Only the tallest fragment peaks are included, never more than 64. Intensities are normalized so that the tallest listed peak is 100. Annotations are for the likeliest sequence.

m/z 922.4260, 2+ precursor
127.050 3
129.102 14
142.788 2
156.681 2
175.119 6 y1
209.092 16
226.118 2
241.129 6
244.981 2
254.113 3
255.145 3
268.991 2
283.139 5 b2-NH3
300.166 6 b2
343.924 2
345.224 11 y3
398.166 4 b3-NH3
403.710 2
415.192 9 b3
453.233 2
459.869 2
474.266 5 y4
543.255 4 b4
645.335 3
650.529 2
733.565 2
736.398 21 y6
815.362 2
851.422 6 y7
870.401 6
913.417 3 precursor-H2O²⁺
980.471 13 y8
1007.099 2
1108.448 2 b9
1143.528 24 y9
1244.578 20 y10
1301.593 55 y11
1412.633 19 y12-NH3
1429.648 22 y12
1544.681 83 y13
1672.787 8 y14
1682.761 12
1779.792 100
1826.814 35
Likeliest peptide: [Carbamidomethyl]-NKDQGTYEDYVEGLR
Match confidence: 80%
Competing matches: NK[Carbamidomethyl]DQGTYEDYVEGLR, 10%
Protein match: Myosin light polypeptide 6 (MYL6, P60660)
Species: Homo sapiens

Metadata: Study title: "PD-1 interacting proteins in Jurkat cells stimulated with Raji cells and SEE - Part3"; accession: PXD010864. Origin (species): Homo sapiens. The peptides result from digestion with trypsin. Data were collected on Orbitrap Fusion Lumos. Fragment peaks have been charge-reduced to 1+ wherever their charge could be determined.